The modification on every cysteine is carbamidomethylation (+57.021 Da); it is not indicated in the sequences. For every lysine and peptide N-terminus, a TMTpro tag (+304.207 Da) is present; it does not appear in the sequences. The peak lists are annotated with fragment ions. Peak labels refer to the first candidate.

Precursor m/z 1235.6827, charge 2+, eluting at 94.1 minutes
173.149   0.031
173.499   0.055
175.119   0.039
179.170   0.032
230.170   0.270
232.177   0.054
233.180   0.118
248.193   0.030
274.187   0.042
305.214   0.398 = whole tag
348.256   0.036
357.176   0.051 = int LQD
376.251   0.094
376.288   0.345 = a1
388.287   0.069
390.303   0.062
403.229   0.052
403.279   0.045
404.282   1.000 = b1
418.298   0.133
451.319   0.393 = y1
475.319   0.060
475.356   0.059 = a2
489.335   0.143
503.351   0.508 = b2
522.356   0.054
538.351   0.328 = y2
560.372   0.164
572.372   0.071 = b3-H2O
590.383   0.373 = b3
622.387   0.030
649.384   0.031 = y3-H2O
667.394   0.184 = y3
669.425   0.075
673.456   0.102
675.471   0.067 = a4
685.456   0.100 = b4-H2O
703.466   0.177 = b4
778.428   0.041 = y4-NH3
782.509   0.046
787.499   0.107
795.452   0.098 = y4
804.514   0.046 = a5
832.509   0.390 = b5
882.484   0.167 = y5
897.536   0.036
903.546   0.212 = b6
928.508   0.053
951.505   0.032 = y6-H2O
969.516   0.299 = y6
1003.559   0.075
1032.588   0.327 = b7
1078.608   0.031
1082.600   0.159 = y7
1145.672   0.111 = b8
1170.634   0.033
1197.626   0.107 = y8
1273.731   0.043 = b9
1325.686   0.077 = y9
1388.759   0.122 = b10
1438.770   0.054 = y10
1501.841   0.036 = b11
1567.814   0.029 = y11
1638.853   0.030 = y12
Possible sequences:
1) VVSLEAELQDISSQESK [0.99]
Theoretical neutral mass: 2469.3459 Da | Error: +2.0 ppm | Backbone bonds with an ion: 16 of 16 | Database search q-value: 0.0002 | Protein match: Unconventional myosin-XVIIIa (Myo18a, D3ZFD0) | Species: Rattus norvegicus | Neutral mass: 2469.351 Da | Order not shown by the fragments: none
Likely co-fragmented peptide: LAALNPESNTSGLDIFAK, charge 2, m/z 1235.19; its peaks: 489.335 -> b2, 522.356 -> y2, 560.372 -> b3, 669.425 -> y3, 673.456 -> b4, 782.509 -> y4, 787.499 -> b5, 897.536 -> y5

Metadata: The biological material was derived from Rattus norvegicus. Conditions of this sample: material: whole brain. Proteins were proteolysed with trypsin. Instrument: Orbitrap Fusion; fragmentation: HCD.